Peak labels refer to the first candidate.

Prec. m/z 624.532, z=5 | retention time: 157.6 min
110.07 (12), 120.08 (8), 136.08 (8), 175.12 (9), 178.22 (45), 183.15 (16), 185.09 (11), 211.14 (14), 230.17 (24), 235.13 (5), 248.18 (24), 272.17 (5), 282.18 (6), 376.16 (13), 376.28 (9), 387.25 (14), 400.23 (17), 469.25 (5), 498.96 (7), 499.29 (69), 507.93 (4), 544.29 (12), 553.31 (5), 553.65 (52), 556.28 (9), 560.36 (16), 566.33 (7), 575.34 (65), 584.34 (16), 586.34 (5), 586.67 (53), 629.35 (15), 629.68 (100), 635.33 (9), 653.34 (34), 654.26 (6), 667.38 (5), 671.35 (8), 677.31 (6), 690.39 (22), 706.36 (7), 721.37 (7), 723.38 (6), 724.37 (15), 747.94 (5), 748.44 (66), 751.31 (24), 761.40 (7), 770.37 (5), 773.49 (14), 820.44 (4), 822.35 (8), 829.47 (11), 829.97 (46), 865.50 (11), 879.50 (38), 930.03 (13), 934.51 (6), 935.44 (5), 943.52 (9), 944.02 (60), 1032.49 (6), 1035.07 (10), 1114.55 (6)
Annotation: 175.12 y1, 400.23 y3, 654.26 y5, 751.31 y6, 376.16 y6²⁺, 822.35 y7, 935.44 y8, 1032.49 y9, 773.49 b3, 387.25 b3²⁺, 748.44 b10²⁺, 499.29 b10³⁺, 829.97 b11²⁺, 553.65 b11³⁺, 879.50 b12²⁺, 586.67 b12³⁺, 944.02 b13²⁺, 629.68 b13³⁺, 667.38 b14³⁺, 469.25 y4-H3PO4, 235.13 y4-H3PO4²⁺, 556.28 y5-H3PO4, 653.34 y6-H3PO4, 724.37 y7-H3PO4, 934.51 y9-H3PO4, 1035.07 b15-H2O²⁺, 183.15 internal PL-CO, 185.09 internal PS, 211.14 internal PL, 282.18 internal PLA, 136.08 immonium Y, 230.17 tag ion
ID: (+229.16)-K(+229.16)ADGPRPSLDYVELSPLAPSS(+79.97)PQR
Probability: 95%
Mods: a TMT 6/10/11-plex tag on the N-terminus, a TMT 6/10/11-plex tag on K1 and phosphorylation on S21
Elemental formula: C129[13C]8H223N34[15N]2O44P
Monoisotopic mass: 3117.6266 Da
Share of listed intensity explained: 66%
Organism: Mus musculus
Neutral mass: 3117.624 Da
Order taken from the database: K1-D3, G4-D10, S20-S21, P22-Q23

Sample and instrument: The sample is from Mus musculus. Phosphoproteomic comparison of IRE1 knockout mouse embryonic fibroblasts with knockout cells re-expressing HA-tagged IRE1, grown in 25 mM glucose medium. Biological replicates of both genotypes were TMT-labelled, pooled and analysed in a single multiplexed run after phosphopeptide enrichment. Protein cleavage by trypsin. Acquired on Orbitrap Fusion Lumos with HCD.